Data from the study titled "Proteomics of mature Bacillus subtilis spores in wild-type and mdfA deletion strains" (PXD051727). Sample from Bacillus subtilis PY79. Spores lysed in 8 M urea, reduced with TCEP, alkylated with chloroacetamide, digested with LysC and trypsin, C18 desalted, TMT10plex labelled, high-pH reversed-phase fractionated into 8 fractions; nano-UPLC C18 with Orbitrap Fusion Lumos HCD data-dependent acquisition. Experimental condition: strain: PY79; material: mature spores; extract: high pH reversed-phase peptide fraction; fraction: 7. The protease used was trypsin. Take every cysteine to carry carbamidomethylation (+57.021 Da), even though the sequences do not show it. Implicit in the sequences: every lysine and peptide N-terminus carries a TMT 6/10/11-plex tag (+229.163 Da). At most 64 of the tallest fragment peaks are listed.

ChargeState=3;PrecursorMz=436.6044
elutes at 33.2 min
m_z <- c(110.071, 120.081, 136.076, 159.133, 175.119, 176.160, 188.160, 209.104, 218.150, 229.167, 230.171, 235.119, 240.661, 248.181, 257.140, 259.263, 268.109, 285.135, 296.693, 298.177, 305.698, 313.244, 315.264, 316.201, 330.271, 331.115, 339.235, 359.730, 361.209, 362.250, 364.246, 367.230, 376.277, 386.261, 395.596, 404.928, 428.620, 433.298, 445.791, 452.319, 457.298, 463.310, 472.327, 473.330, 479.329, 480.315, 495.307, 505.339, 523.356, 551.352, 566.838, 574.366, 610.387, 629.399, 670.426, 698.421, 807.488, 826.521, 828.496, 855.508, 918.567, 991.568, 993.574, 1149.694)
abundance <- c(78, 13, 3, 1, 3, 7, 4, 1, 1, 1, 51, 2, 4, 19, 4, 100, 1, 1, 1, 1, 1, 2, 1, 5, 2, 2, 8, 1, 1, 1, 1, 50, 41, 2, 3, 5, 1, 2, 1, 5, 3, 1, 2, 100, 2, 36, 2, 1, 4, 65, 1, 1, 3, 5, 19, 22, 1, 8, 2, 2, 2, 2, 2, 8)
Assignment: HIAFHPK - confident, 99%
Theoretical neutral mass: 1306.7916 Da; Intensity explained: 70%; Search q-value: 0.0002; Source protein: 6-phosphogluconolactonase (pgl, O34499); Residues: 196-202; Organism: Bacillus subtilis; Order not shown by the fragments: none
What each peak is: 110.07 immonium H, 120.08 immonium F, 230.17 intact tag, 235.12 internal HP, 240.66 b2++, 257.14 internal FH-CO, 285.14 internal FH, 305.70 y3++, 339.24 a1, 367.23 b1, 376.28 y1, 452.32 a2, 473.33 y2, 480.32 b2, 523.36 a3, 551.35 b3, 610.39 y3, 670.43 a4, 698.42 b4, 828.50 y5